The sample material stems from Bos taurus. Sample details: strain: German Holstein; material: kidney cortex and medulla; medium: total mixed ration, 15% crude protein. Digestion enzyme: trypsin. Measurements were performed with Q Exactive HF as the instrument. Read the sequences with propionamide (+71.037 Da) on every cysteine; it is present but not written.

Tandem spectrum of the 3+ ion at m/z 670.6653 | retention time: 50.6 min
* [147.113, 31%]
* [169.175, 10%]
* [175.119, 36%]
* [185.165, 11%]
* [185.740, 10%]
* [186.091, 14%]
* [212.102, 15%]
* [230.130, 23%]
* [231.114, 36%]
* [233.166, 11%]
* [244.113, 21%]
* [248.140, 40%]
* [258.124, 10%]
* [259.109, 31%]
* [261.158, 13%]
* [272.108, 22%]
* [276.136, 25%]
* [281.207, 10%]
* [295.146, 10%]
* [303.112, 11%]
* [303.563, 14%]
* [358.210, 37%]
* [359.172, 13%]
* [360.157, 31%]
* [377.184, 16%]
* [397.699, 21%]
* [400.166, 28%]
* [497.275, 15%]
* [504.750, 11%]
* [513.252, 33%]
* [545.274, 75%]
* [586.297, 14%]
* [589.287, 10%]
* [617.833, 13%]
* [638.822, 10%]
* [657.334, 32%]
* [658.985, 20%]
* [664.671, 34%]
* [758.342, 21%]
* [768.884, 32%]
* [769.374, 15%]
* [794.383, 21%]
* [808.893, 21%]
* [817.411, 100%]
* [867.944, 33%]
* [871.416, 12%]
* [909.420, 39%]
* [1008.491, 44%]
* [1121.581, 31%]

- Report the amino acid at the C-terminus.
  It is lysine (K).

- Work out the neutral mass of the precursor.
  2008.974 Da [(m/z − 1.00728) × 3].

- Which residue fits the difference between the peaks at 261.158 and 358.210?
  A gap of 97.052 fits proline (P), residue mass 97.053.

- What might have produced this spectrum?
  QFTPCQLLVDHANNPNK (confident)

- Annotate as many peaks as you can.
  y1 +K (147.113) | y2 +N (261.158) | y3 +P (358.210) | y5 +NN (586.297) | y6 +A (657.334) | y7^2 +H (397.699) | y8 +D (909.420) | y9 +V (1008.491) | y9^2 (504.750) | y10 +L (1121.581) | y11^2 +L (617.833) | y13^2 +CQ (768.884) | y14^2 +P (817.411) | y14^3 (545.274) | y15^2 +T (867.944) | b2 +QF (276.136) | b3 +T (377.184) | y14-NH3^2 (808.893) | b2-H2O (258.124) | b2-NH3 (259.109) | b3-H2O (359.172) | b3-NH3 (360.157) | b6-H2O (758.342) | b7-H2O (871.416) | a2 (248.140) | precursor-H2O^3 (664.671) | NP internal (212.102) | PC-CO internal (244.113) | PC internal (272.108) | CQ internal (303.112) | PCQ internal (400.166) | PCQL internal (513.252)